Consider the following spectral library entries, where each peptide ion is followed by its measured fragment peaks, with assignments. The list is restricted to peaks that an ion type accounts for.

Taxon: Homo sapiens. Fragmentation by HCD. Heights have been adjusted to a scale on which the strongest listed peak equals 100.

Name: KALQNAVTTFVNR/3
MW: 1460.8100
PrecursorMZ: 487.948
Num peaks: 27
120.082 49 imm F
158.094 4 y1-NH3+
175.121 25 y1+
242.152 3 internal LQ
272.137 15 y2-NH3+
278.169 9 b5++
289.165 12 y2+
295.214 3 b3-H2O+
313.687 11 b6++
314.151 4 internal QNA
371.209 13 y3-NH3+
388.234 47 y3+
424.259 10 b4-NH3+
427.232 4 internal ALQN
441.286 12 b4+
518.281 4 y4-NH3+
535.304 63 y4+
538.303 26 b5-NH3+
555.331 36 b5+
608.357 8 b6-H2O+
609.342 22 b6-NH3+
626.367 47 b6+
636.353 37 y5+
719.384 4 y6-H2O+
725.435 15 b7+
737.400 100 y6+
836.471 8 y7+
Probability: 99%

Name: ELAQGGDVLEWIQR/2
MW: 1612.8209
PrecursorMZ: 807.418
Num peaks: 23
159.092 6 imm W
175.119 12 y1+
200.103 11 internal AQ
215.139 46 a2+
225.120 5 b2-H2O+
243.133 24 b2+
296.160 10 b3-H2O+
303.178 23 y2+
313.188 7 internal LAQ
358.138 6 internal QGGD
416.262 10 y3+
424.218 6 b4-H2O+
602.340 47 y4+
641.832 11 y11-H2O++
653.287 8 b7-H2O+
731.377 45 y5+
844.463 57 y6+
943.532 24 y7+
1058.568 10 y8+
1115.589 24 y9+
1172.607 100 y10+
1300.676 11 y11+
1371.709 17 y12+
Probability: 99%

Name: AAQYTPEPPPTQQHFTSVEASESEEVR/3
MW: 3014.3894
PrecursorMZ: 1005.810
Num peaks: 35
115.087 1 a2+
143.082 4 b2+
175.120 3 y1+
199.108 3 internal TP
200.104 7 internal AQ
227.103 4 internal PE
247.107 3 internal YT-H2O
264.136 3 internal QY-CO
265.120 4 internal YT
271.142 19 b3+
274.189 3 y2+
292.130 4 internal QY
324.154 2 internal PEP
327.166 3 internal PTQ
375.168 4 internal QYT-H2O
393.176 3 internal QYT
406.209 3 a4+
434.206 8 b4+
507.256 4 a5+
517.241 12 b5-H2O+
535.251 20 b5+
835.390 3 y7+
906.419 3 y8+
999.811 3 parent-H2O+++
1035.465 3 y9+
1079.510 13 y19++
1119.527 8 y20-NH3++
1128.036 100 y20++
1184.030 3 y21-NH3++
1192.571 3 y21++
1241.100 31 y22++
1241.591 53 y22++ iso1
1242.559 18 b23++
1322.599 3 y12+
1469.668 3 y13+
Probability: 99%